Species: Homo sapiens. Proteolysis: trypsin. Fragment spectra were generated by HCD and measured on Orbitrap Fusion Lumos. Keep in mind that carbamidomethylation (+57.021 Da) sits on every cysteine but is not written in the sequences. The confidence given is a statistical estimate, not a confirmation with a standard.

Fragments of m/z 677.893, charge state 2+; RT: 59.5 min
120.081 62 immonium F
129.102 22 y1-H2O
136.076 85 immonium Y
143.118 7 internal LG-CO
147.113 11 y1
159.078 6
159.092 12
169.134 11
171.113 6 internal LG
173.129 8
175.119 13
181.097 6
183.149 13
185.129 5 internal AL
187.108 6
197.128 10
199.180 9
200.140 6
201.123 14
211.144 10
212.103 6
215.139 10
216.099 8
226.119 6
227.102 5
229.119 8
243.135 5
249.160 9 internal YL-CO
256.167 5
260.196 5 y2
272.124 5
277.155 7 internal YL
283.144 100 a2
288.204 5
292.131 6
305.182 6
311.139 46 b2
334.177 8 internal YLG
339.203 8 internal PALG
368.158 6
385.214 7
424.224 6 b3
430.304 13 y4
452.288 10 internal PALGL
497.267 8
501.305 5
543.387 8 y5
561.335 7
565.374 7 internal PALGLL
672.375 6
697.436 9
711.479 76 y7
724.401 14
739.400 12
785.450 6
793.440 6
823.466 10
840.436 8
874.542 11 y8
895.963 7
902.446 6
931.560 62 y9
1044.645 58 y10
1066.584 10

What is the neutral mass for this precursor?
1353.771 Da, found by subtracting 1.00728 from the m/z and multiplying the difference by 2.

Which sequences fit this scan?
{"FYLGYPALGLLK": 0.99}

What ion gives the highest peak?
What appears at m/z 283.144 is a2, namely the first 2 residues (FY), charge 1+, minus CO.